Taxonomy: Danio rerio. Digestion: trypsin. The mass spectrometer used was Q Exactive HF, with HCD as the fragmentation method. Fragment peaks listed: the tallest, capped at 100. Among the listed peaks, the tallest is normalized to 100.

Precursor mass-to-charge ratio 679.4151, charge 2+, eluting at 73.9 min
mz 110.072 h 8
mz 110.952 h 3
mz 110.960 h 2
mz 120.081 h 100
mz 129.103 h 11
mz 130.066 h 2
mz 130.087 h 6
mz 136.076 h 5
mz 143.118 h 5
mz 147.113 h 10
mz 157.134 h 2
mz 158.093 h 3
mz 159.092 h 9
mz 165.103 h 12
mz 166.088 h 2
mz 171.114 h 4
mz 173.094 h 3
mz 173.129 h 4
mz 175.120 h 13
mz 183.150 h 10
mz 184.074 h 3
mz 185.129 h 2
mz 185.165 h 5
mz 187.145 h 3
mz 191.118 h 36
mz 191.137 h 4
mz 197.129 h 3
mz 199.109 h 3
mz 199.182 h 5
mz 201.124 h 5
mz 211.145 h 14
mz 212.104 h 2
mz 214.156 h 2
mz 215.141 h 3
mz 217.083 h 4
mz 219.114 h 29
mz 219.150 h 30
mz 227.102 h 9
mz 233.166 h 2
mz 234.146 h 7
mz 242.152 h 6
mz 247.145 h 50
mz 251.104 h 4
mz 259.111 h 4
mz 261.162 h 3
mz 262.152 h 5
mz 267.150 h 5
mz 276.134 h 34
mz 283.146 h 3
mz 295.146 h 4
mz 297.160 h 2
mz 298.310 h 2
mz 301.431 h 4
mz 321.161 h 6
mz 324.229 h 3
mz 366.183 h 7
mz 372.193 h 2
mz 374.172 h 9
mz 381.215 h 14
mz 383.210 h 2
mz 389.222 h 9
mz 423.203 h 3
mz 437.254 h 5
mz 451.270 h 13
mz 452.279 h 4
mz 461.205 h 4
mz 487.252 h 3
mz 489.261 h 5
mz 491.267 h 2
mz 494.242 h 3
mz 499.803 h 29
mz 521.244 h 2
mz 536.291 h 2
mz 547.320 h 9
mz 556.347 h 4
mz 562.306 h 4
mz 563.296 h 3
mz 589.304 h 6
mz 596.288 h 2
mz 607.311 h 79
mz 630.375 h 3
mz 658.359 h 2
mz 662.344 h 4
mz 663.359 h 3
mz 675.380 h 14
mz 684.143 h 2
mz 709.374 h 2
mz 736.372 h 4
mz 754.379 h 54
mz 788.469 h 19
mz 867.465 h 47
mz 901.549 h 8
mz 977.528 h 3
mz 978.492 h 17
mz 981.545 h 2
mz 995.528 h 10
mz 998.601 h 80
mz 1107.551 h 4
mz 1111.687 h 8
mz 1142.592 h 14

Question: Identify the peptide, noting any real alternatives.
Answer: {"VFIPLLQSLTAR": "99%"}

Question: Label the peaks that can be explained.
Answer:
imm(F) 120.081
y1-NH3+ 158.093
y1+ 175.120
a2+ 219.150
b2+ 247.145
internal-IPL 324.229
y9++ 499.803
y5+ 547.320
y10++ 556.347
y6-NH3+ 658.359
y6+ 675.380
y7+ 788.469
y8+ 901.549
y9+ 998.601
y10+ 1111.687

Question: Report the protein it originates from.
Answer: Etoposide-induced protein 2.4 homolog (ei24, Q568A1), residues 92 to 103.

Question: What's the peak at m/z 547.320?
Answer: The annotation at m/z 547.320 is y5+, which stands for the last 5 residues (SLTAR), charge 1+.

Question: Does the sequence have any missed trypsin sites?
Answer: Missed cleavages: none.

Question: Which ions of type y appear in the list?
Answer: y1, y5, y6, y7, y8, y9 and y10.